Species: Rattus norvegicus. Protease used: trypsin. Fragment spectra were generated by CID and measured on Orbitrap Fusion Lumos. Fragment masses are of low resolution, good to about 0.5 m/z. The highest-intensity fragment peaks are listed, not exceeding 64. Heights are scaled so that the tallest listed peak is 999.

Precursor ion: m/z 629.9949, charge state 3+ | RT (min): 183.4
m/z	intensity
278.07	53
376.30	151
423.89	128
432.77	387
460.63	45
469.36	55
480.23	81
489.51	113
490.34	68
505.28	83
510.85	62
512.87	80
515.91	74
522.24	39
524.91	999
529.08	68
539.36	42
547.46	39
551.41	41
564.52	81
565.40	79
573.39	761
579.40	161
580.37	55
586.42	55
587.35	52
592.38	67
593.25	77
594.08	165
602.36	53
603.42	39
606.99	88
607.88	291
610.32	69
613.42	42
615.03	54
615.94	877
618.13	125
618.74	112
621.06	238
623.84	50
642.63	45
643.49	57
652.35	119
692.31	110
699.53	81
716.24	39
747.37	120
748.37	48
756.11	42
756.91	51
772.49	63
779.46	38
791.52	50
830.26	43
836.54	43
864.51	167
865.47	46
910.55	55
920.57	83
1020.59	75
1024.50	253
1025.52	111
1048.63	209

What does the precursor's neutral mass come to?
(m/z − 1.00728) × 3 = 1886.963 Da.

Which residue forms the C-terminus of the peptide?
The residue is lysine (K).

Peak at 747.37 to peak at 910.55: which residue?
The residue matching the gap of 163.18 is tyrosine (Y), residue mass 163.06.

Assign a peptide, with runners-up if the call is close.
  (tmt)-IMLC(cam)YNPDFEK(tmt) (prob. 99%)

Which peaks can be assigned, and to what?
432.77 (y5^2+); 1024.50 (b6); 864.51 (y5); 376.30 (y1); 423.89 (y5-H2O^2+); 747.37 (b4); 652.35 (y3); 618.74 (b8^2+); 1025.52 (b6 isotope); 692.31 (b9^2+); 505.28 (y2); 512.87 (b6^2+); 910.55 (b5); 756.91 (b10^2+); 748.37 (b4 isotope); 865.47 (y5 isotope)

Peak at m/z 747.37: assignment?
The identity of the m/z 747.37 peak is b4: the first 4 residues (IMLC), charge 1+.

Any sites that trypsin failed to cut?
There are none.